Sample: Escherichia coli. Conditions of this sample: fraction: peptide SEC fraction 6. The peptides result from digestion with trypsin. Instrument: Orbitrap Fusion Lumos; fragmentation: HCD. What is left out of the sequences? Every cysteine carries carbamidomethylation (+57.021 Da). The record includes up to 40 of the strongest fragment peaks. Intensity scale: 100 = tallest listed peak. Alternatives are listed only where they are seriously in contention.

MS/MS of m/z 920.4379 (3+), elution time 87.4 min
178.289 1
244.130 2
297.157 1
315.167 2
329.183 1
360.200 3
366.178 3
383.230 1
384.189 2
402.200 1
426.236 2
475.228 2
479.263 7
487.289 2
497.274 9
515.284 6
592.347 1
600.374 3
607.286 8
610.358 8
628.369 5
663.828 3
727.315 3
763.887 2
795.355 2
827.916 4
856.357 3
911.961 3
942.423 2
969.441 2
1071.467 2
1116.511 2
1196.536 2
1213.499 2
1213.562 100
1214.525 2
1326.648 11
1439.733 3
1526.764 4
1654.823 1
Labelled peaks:
m/z 795.355: y7
m/z 942.423: y8 +F
m/z 1071.467: y9 +E
m/z 1214.525: y10 +E[+14.0157]
m/z 315.167: y3-H2O
m/z 1116.511: b9-NH3
Top hit: QQILTEEQYLDALE[+14.0157]EFGDE[+14.0157]FDAK
Certainty: 20%
Other contenders: QQILTEEQYLDALE[+14.0157]EFGDEFD[+14.0157]AK (confidence 10%); QQILTEEQYLDALE[+14.0157]EFGD[+14.0157]EFDAK (confidence 5%); something unlisted (confidence 65%)
Precursor neutral mass: 2758.292 Da